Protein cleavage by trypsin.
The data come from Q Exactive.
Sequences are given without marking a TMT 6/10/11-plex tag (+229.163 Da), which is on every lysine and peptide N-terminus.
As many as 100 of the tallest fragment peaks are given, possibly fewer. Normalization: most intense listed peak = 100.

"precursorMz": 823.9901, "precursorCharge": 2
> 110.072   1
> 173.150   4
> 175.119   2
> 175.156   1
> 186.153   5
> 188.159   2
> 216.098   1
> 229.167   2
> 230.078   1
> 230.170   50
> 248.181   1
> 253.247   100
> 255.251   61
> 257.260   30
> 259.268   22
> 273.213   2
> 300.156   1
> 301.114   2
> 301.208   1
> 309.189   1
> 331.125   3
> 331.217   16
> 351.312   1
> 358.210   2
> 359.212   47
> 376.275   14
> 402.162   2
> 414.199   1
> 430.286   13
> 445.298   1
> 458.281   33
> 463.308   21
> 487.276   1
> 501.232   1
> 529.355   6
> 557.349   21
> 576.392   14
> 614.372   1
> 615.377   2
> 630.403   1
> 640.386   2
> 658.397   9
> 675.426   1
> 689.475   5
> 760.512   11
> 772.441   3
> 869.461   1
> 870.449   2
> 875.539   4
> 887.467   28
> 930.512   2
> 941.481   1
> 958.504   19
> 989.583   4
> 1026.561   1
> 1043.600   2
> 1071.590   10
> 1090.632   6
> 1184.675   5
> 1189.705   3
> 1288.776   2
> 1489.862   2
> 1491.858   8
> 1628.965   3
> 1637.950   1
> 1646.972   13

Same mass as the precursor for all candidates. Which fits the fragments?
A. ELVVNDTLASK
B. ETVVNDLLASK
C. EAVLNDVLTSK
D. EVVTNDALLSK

The answer is D. Counting the matched b and y ions gives 5 for A, 11 for B, 5 for C and 19 for D.

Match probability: 99%
Peak assignments:
ion	m/z
int(TN)	216.10
int(ND)	230.08
intact tag	230.17
int(DAL)	300.16
int(NDA)	301.11
int(TND)	331.13
a1	331.22
b1	359.21
y1	376.28
int(TNDA)	402.16
int(NDAL)	414.20
a2	430.29
y2-H2O	445.30
b2	458.28
y2	463.31
a3	529.36
b3	557.35
y3	576.39
a4	630.40
b4-H2O	640.39
b4	658.40
y4	689.48
y5	760.51
b5	772.44
b6-H2O	869.46
y6	875.54
b6	887.47
a7	930.51
b7-NH3	941.48
b7	958.50
y7	989.58
a8	1043.60
b8	1071.59
y8	1090.63
b9	1184.68
y9	1189.71
y10	1288.78
parent	1646.97